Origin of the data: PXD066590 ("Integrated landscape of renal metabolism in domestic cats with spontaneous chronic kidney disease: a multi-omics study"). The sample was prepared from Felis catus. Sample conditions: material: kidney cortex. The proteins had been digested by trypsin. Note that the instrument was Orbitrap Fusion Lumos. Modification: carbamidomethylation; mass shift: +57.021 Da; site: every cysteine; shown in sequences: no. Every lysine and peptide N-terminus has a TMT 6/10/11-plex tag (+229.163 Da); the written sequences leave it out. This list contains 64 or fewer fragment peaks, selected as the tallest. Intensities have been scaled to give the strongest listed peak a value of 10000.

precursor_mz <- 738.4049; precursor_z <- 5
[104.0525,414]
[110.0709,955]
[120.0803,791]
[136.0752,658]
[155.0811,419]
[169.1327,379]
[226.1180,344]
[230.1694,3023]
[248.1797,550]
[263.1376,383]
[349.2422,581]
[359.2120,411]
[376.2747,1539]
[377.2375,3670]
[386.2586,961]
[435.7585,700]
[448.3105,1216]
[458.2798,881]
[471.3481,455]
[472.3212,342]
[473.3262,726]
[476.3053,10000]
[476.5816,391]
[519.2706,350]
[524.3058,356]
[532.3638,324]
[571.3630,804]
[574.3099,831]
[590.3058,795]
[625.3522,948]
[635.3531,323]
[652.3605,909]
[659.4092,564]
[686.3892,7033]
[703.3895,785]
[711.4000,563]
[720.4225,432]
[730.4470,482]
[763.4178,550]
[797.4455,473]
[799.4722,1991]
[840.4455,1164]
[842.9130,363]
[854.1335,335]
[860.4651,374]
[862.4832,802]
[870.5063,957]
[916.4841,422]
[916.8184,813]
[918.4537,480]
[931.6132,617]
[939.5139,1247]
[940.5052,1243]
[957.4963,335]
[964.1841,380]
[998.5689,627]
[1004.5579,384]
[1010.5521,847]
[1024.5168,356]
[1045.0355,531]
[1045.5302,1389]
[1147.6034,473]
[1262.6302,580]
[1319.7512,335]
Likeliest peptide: EVLDIAAGMIKPGVTTEEIDHAVHLACIAR [high, 99%]
Modified residues: only the fixed ones; Elemental formula: C156[13C]8H273N41[15N]2O48S2; Matched intensity: 42%; Bond coverage: 17 of 29; Organism: Felis catus; Measured neutral mass: 3686.988 Da; Residues whose order the peaks leave open: M9-V14, T15-I19, C27-R30
Ion assignments:
mz,ion
104.0525,immonium M
110.0709,immonium H
230.1694,whole tag
359.2120,b1
458.2798,b2
519.2706,y4
571.3630,b3
574.3099,y10^2
590.3058,y5
659.4092,int(GMIK)
686.3892,b4
703.3895,y6
799.4722,b5
840.4455,y7
870.5063,b6
916.4841,y23^3
916.8184,y23^3 iso1
918.4537,y16^2
939.5139,y8
998.5689,b8
1010.5521,y9
1147.6034,y10
1262.6302,y11